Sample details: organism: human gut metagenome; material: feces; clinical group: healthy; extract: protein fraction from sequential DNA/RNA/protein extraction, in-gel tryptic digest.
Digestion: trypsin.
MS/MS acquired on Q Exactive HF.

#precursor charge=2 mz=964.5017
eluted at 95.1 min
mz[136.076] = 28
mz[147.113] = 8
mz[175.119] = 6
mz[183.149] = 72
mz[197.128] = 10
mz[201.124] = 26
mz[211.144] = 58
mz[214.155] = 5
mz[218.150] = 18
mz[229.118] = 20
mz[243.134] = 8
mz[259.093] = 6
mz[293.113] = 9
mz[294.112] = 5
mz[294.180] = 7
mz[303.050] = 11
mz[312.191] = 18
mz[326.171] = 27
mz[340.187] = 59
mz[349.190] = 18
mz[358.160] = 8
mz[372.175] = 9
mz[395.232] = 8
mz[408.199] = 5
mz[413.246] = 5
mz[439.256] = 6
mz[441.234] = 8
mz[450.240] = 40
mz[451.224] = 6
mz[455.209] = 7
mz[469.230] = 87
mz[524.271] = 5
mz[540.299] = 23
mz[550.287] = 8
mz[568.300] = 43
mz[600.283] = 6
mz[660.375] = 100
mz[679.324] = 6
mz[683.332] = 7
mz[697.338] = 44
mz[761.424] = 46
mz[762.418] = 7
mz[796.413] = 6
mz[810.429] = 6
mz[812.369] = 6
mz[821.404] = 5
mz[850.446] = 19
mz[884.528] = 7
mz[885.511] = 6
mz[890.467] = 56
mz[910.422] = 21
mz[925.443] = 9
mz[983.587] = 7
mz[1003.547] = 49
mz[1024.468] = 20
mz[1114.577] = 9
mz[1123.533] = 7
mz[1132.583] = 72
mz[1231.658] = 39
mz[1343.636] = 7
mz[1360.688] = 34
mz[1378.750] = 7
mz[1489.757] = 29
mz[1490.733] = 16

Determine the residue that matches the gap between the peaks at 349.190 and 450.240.
With a residue mass of 101.048, threonine (T) matches the gap of 101.050.

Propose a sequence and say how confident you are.
DLPLEEVEIETPITMAK
Assignment confidence: 99%

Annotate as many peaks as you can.
y1 (147.11), internal-LP-CO (183.15), a2 (201.12), internal-LP (211.14), y2 (218.15), b2 (229.12), internal-LE (243.13), internal-EE (259.09), internal-TPI-H2O (294.18), internal-TPI (312.19), b3 (326.17), internal-PLE (340.19), y3 (349.19), internal-EEV (358.16), internal-LEE (372.18), b4 (439.26), internal-IETP (441.23), y4 (450.24), internal-PLEE (469.23), a5 (540.30), b5-H2O (550.29), b5 (568.30), y6 (660.38), b6-H2O (679.32), b6 (697.34), y7 (761.42), b7 (796.41), y15(2+) (850.45), y8 (890.47), b8 (925.44), y9 (1003.55), y10-H2O (1114.58), y10 (1132.58), y11 (1231.66), y12 (1360.69), y13 (1489.76)